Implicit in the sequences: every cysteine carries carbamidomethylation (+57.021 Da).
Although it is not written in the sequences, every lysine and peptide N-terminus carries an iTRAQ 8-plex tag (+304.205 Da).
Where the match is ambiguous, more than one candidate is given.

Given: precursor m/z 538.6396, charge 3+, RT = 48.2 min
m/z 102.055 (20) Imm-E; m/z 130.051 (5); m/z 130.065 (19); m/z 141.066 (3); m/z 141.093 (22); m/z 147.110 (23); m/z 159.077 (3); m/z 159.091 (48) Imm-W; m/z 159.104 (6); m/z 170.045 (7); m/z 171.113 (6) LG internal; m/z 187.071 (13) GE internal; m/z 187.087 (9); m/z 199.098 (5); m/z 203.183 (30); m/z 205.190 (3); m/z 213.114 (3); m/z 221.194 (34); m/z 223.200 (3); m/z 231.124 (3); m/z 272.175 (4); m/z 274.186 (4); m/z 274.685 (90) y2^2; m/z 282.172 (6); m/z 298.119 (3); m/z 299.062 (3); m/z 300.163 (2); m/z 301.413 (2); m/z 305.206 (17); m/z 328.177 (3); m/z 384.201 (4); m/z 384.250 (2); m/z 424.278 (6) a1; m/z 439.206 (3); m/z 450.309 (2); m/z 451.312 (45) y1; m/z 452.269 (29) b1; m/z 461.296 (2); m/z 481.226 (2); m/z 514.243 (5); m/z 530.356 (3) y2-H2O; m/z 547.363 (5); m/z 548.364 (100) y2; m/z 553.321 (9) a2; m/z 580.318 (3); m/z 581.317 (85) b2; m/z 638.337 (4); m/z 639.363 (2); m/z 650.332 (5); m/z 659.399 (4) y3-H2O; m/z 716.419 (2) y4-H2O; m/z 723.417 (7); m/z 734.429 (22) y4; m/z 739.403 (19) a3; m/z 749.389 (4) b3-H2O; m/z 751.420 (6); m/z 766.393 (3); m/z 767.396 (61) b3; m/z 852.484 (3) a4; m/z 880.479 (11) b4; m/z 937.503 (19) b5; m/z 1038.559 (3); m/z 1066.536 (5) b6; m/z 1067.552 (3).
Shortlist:
1. FEWLGEPK	99%
Modifications: only the fixed ones
Chemical formula: C63[13C]14H116N16[15N]2O19
Intensity explained: 68%
Peptide ends: one end was not made by the enzyme
Residues the ladder does not order: none

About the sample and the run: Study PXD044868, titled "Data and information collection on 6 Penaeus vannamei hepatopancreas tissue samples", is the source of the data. The sample originates from Penaeus vannamei. Proteins were proteolysed with trypsin. Acquisition instrument: Q Exactive HF.